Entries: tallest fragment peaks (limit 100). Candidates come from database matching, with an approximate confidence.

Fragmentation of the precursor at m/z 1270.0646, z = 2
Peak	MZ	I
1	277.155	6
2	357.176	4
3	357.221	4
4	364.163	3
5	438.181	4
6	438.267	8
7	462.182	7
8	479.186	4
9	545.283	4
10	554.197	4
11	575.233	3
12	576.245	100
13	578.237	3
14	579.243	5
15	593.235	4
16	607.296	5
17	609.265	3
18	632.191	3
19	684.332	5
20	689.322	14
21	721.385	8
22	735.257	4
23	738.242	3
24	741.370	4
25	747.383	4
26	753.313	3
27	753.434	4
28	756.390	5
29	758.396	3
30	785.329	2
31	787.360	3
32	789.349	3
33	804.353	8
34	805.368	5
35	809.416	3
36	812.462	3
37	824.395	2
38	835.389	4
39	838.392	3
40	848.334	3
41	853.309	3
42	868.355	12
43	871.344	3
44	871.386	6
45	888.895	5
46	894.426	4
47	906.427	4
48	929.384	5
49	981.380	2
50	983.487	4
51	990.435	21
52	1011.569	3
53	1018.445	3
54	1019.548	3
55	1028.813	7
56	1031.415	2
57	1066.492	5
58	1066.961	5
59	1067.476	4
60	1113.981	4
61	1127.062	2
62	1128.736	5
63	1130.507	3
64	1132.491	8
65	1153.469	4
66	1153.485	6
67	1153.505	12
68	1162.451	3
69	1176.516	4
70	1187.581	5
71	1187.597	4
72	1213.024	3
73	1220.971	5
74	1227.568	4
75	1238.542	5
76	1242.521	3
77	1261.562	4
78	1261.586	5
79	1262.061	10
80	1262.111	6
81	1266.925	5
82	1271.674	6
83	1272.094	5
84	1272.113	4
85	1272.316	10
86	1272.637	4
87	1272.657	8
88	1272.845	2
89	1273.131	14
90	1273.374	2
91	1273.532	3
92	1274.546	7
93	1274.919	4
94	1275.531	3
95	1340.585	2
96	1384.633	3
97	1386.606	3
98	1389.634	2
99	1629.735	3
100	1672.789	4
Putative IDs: {"YIMSNSGDYEILYWDIPN(+0.98)GC(+57.02)K": "fairly high, 90%"}
Chemical formula: C114H163N25O37S2; Calculated mass: 2538.1083 Da; Mass error: +2.5 ppm; Bond coverage: 13 of 20; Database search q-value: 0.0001; Source protein: Echinoderm microtubule-associated protein-like 4 (EML4, Q9HC35); Protein positions: 735-755; Protein's organism: Homo sapiens; Observed mass: 2538.115 Da; Residues the ladder does not order: Y1-I2, M3-N5, S6-G7, E10-I11, G19-K21
Peak annotations: 277.155 b2, 364.163 y3, 479.186 y4, 576.245 y5, 609.265 b5, 689.322 y6, 753.313 b7, 804.353 y7, 868.355 b8, 990.435 y8, 1031.415 b9, 1153.505 y9, 1261.562 p-NH3++, 1262.061 p-NH3++ isotope, 1273.532 b11, 1386.606 b12

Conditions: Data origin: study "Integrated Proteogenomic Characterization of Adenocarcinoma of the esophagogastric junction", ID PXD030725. In terms of species, the sample is from Homo sapiens. Tissue ground under liquid nitrogen, lysed, TCA precipitated, trypsin digested; phosphopeptides enriched by IMAC; nanoElute reversed-phase gradient, timsTOF Pro in PASEF mode. Recorded for this sample: material: esophagogastric junction tissue. The protein sample was treated with trypsin for digestion.